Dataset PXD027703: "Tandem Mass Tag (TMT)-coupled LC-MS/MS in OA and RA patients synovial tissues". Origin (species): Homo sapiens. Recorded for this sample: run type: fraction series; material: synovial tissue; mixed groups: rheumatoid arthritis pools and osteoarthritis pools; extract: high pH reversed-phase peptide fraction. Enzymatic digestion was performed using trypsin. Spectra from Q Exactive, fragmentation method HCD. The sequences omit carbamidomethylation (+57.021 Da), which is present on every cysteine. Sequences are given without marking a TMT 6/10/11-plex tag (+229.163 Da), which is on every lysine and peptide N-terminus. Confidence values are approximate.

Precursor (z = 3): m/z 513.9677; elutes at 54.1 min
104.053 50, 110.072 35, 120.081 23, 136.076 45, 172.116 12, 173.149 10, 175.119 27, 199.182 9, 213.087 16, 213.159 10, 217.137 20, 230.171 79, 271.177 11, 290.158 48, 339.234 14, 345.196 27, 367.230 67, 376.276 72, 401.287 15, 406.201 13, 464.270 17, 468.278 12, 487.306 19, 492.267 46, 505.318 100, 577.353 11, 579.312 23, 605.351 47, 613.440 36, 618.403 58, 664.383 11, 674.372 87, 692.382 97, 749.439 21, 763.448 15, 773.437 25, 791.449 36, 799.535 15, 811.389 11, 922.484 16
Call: DFLSVMLEK
Est. probability: 99%
Formula: C65[13C]8H120N12[15N]2O19S | Precursor mass error: +1.9 ppm | Matched intensity: 65% | Cleavages seen: 8 of 8 | Organism: Homo sapiens | Neutral mass: 1538.881 Da | Order not shown by the fragments: none
Ions assigned: immonium M = 104.053; immonium F = 120.081; tag ion = 230.171; b1+ = 345.196; y1+ = 376.276; a2+ = 464.270; y6++ = 468.278; y2-H2O+ = 487.306; b2+ = 492.267; y2+ = 505.318; a3+ = 577.353; b3+ = 605.351; y3+ = 618.403; a4+ = 664.383; b4-H2O+ = 674.372; b4+ = 692.382; y4+ = 749.439; b5-H2O+ = 773.437; b5+ = 791.449; b6+ = 922.484